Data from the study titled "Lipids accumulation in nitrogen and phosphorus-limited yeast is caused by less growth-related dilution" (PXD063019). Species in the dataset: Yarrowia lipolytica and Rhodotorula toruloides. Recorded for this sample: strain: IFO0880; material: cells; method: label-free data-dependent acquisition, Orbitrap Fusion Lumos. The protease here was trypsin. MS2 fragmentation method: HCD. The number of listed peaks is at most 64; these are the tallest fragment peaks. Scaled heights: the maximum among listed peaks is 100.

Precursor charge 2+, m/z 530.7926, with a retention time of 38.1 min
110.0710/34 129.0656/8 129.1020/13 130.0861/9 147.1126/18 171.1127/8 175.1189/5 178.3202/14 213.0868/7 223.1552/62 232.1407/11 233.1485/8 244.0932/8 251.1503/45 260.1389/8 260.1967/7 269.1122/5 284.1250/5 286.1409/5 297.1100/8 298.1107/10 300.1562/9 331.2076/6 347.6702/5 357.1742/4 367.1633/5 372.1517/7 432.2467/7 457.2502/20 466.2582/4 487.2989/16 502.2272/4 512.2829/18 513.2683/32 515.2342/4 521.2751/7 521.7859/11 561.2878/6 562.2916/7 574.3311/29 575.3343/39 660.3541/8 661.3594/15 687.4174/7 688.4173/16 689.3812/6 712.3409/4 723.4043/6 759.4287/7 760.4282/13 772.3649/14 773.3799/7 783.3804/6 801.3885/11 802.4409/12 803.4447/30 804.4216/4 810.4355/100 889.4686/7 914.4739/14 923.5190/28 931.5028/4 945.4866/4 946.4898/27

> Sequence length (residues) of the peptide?
Residues: 10.

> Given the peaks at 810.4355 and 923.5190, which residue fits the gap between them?
The distance between the peaks is 113.0835, which fits the residue mass of leucine or isoleucine (L/I), 113.0841.

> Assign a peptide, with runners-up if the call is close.
1. HISGFTSALK (prob. 0.99)

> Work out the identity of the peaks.
147.1126	y1
260.1967	y2
723.4043	y7
810.4355	y8
923.5190	y9
251.1503	b2
801.3885	b8
914.4739	b9
129.1020	y1-H2O
130.0861	y1-NH3
712.3409	b7-H2O
783.3804	b8-H2O
223.1552	a2
521.7859	p-H2O++
110.0710	imm(H)
Likely co-fragmented peptide: GAQDLSGVVGR/2 at m/z 529.78, with b2 129.0656, y1 175.1189, y2 232.1407, y3 331.2076, b4 372.1517, y5 487.2989, y6 574.3311, y7 687.4174, y8 802.4409